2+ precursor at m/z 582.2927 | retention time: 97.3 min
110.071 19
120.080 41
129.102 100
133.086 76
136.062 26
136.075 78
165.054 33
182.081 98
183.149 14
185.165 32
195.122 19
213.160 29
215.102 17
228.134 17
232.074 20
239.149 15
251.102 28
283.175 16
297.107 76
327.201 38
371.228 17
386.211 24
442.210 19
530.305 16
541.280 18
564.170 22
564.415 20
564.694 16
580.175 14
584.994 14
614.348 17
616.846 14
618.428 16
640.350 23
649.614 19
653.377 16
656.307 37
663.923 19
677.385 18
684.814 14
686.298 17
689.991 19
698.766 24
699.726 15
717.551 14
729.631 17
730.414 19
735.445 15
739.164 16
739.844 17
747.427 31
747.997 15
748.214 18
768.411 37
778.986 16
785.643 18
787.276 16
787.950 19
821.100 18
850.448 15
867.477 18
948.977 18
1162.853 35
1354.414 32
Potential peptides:
1. VLNPLCQVDY, confident
Theoretical neutral mass: 1162.5692 Da
Mass error: +1.4 ppm
Cleavages seen: 6 of 9
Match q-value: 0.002
Measured neutral mass: 1162.571 Da
Order not shown by the fragments: V1-L2, P4-C6
Ions assigned:
110.071 19 none
120.080 41 none
129.102 100 none
133.086 76 none
136.062 26 none
136.075 78 immonium Y
165.054 33 none
182.081 98 y1+
183.149 14 none
185.165 32 a2+
195.122 19 none
213.160 29 b2+
215.102 17 none
228.134 17 none
232.074 20 none
239.149 15 none
251.102 28 none
283.175 16 none
297.107 76 y2+
327.201 38 b3+
371.228 17 none
386.211 24 none
442.210 19 internal PLCQ
530.305 16 none
541.280 18 internal PLCQV
564.170 22 none
564.415 20 none
564.694 16 none
580.175 14 none
584.994 14 none
614.348 17 none
616.846 14 none
618.428 16 none
640.350 23 b6+
649.614 19 none
653.377 16 none
656.307 37 internal PLCQVD
663.923 19 none
677.385 18 none
684.814 14 none
686.298 17 none
689.991 19 none
698.766 24 none
699.726 15 none
717.551 14 none
729.631 17 none
730.414 19 none
735.445 15 none
739.164 16 none
739.844 17 none
747.427 31 none
747.997 15 none
748.214 18 none
768.411 37 b7+
778.986 16 none
785.643 18 none
787.276 16 none
787.950 19 none
821.100 18 none
850.448 15 b8-NH3+
867.477 18 b8+
948.977 18 none
1162.853 35 none
1354.414 32 none

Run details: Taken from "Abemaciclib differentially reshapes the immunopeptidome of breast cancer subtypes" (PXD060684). The sample comes from Homo sapiens. Sample details: strain: CAMA-1; material: cell line; health: breast adenocarcinoma (HR+); treatment: abemaciclib. The experiment did not involve protease digestion of the sample. Instrument used: LTQ FT.